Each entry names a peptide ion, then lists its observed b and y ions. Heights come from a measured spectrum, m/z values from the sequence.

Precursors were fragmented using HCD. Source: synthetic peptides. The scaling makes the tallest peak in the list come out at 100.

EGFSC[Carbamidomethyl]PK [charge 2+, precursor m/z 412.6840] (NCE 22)
147.113	4	y1
187.071	4	b2
244.166	58	y2
246.118	2	y4^2+
319.652	46	y5^2+
334.140	1	b3
348.163	4	y6^2+
404.196	57	y3
491.228	100	y4
638.297	24	y5
695.318	8	y6

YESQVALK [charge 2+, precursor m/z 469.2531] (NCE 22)
147.113	5	y1
260.197	3	y2
293.113	41	b2
331.234	5	y3
380.145	2	b3
430.302	3	y4
558.361	3	y5
607.272	1	b5
645.393	100	y6
678.309	1	b6
774.436	22	y7
791.393	2	b7

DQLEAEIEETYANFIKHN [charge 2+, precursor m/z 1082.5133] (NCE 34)
133.061	14	y1
244.093	100	b2
270.120	29	y2
357.177	35	b3
398.215	21	y3
486.219	20	b4
511.299	8	y4
557.257	15	b5
618.804	1	y10^2+
683.325	1	y11^2+
686.299	17	b6
739.867	1	y12^2+
772.410	7	y6
799.383	4	b7
839.907	2	y14^2+
843.447	7	y7
904.429	2	y15^2+
928.426	2	b8
960.971	1	y16^2+
1006.510	5	y8
1016.487	1	b17^2+
1057.468	1	b9
1107.558	6	y9
1158.516	1	b10
1236.601	5	y10
1365.643	6	y11
1478.727	2	y12
1607.770	1	y13

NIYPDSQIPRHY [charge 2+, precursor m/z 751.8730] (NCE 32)
182.081	1	y1
228.134	54	b2
319.140	4	y2
391.198	16	b3
450.738	3	y7^2+
475.241	6	y3
508.251	1	y8^2+
556.778	37	y9^2+
572.294	43	y4
638.309	26	y10^2+
685.378	10	y5
813.437	5	y6
900.469	35	y7
931.452	5	b8
1015.496	13	y8
1112.548	100	y9
1275.612	18	y10